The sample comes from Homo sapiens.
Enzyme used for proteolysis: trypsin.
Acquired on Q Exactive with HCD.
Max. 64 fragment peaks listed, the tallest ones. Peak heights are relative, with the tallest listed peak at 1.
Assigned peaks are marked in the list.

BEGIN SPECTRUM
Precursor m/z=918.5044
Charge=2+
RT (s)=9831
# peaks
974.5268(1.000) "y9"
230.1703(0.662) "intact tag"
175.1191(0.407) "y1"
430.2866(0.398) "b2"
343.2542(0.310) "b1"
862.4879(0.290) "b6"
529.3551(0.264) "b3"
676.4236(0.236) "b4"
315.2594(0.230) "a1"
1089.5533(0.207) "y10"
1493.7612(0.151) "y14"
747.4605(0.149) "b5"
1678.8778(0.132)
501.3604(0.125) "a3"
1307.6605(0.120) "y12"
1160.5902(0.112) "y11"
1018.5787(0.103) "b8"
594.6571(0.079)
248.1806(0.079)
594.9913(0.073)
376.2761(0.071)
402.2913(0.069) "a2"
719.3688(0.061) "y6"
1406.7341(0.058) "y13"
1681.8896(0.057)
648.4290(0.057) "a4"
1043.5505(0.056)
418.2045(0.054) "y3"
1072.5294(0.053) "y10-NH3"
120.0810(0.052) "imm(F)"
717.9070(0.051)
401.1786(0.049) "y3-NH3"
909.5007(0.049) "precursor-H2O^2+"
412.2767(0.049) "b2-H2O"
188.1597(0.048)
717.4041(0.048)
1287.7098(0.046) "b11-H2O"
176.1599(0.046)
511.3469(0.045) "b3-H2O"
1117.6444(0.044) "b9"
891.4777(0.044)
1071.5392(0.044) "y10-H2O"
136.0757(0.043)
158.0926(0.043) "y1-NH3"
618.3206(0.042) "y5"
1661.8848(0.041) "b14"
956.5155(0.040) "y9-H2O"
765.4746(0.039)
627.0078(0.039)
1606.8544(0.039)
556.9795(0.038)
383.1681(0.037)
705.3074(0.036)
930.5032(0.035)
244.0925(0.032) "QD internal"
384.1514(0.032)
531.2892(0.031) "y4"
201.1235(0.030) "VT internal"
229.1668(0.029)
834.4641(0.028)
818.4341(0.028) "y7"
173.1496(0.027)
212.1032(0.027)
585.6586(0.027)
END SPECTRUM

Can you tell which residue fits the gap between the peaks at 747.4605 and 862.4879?
The distance between the peaks is 115.0274, which fits the residue mass of asparagine (N) with deamidation, 115.0269.

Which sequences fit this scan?
[TMT6plex]-LSVFAN[Deamidated]GVVTSIQDR
Confidence: 99%
Runners-up: nothing close

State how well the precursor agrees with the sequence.
Compared with the calculated m/z (918.5069), the error amounts to -2.7 ppm.

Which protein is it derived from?
ADP-ribosylation factor GTPase-activating protein 3 (ARFGAP3, Q9NP61), residues 499 to 513.